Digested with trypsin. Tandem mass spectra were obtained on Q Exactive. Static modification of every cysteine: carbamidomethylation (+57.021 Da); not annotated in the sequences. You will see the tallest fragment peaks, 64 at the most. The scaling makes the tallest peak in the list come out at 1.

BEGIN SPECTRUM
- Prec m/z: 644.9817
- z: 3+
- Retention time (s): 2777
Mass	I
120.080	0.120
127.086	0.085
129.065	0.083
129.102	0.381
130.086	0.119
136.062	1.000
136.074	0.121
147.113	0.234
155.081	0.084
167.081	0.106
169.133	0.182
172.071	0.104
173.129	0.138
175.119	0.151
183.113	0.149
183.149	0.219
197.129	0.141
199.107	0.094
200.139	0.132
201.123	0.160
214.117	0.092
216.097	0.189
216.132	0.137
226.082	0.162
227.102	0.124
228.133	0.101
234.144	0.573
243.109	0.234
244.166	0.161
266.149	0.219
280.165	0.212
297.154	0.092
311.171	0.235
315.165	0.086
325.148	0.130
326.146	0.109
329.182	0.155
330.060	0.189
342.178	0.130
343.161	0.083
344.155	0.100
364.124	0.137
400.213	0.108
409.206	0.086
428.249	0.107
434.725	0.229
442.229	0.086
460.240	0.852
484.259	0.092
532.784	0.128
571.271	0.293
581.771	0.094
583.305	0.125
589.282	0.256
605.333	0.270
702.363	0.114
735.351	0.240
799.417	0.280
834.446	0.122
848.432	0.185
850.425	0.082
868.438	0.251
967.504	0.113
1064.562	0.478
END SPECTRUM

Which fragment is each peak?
[(129.065, "int GA"), (129.102, "y1-H2O"), (130.086, "y1-NH3"), (147.113, "y1"), (169.133, "int PV-CO"), (172.071, "int NG"), (173.129, "a2"), (183.113, "b2-H2O"), (197.129, "int PV"), (199.107, "int TP"), (200.139, "int QV-CO"), (201.123, "b2"), (214.117, "int VN"), (216.097, "int SQ"), (216.132, "y2-H2O"), (227.102, "int EP"), (228.133, "int QV"), (234.144, "y2"), (243.109, "int NGA"), (297.154, "int SQV-H2O"), (311.171, "b3-H2O"), (315.165, "int SQV"), (329.182, "b3"), (342.178, "int QVN"), (344.155, "int NGAT"), (364.124, "int PVS(+79.97)"), (400.213, "y7^2+"), (428.249, "b4"), (434.725, "y8-H3PO4^2+"), (442.229, "y4-H2O"), (460.240, "y4"), (484.259, "y9-H3PO4^2+"), (532.784, "y10-H3PO4^2+"), (571.271, "y5-H2O"), (581.771, "y10^2+"), (583.305, "y11-H3PO4^2+"), (589.282, "y5"), (702.363, "y6"), (799.417, "y7"), (1064.562, "y10-H3PO4")]

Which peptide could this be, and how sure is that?
LSQVNGATPVS(+79.97)PIEPESK
Reliability: probable

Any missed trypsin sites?
None.